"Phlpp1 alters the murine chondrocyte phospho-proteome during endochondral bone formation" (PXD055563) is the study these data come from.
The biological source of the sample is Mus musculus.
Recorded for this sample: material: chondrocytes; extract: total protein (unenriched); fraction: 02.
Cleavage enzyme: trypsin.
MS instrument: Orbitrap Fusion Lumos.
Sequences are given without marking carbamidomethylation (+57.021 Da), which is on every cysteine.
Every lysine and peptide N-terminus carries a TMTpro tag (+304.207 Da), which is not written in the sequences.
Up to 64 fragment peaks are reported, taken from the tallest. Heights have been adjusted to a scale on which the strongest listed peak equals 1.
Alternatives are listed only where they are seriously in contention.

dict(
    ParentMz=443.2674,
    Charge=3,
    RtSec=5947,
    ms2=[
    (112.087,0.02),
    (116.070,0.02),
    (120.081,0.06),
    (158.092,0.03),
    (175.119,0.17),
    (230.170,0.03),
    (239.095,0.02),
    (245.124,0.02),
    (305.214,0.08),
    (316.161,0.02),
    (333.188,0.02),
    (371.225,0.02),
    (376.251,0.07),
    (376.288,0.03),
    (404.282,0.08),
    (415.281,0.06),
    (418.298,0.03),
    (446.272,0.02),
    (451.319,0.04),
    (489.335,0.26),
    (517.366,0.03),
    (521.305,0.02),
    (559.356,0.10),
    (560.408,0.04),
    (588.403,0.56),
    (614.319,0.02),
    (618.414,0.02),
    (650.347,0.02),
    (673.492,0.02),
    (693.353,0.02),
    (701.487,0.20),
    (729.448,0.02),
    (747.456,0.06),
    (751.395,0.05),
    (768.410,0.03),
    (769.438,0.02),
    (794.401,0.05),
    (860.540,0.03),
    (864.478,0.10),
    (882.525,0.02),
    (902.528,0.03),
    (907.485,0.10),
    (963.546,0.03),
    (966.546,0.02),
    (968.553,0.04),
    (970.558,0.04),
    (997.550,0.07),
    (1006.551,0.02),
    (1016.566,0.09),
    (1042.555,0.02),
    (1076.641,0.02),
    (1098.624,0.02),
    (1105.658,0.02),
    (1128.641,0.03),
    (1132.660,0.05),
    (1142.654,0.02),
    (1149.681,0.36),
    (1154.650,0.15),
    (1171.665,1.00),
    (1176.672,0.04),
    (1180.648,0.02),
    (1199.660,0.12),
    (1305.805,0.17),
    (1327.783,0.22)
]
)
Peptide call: VLTEIIASR with a sodium ion in place of a proton (+21.982 Da); the site is not settled
Probability correct: 40%
Precursor neutral mass: 1326.780 Da
Identified fragments: 175.119 [y1] | 333.188 [y3] | 446.272 [y4] | 559.356 [y5] | 404.282 [b1] | 517.366 [b2] | 618.414 [b3] | 769.438 [b4] | 882.525 [b5] | 158.092 [y1-NH3] | 245.124 [y2-NH3] | 316.161 [y3-NH3] | 693.353 [y6-NH3] | 794.401 [y7-NH3] | 907.485 [y8-NH3] | 376.288 [a1] | 1327.783 [parent] | 112.087 [imm. R-NH3] | 305.214 [intact tag]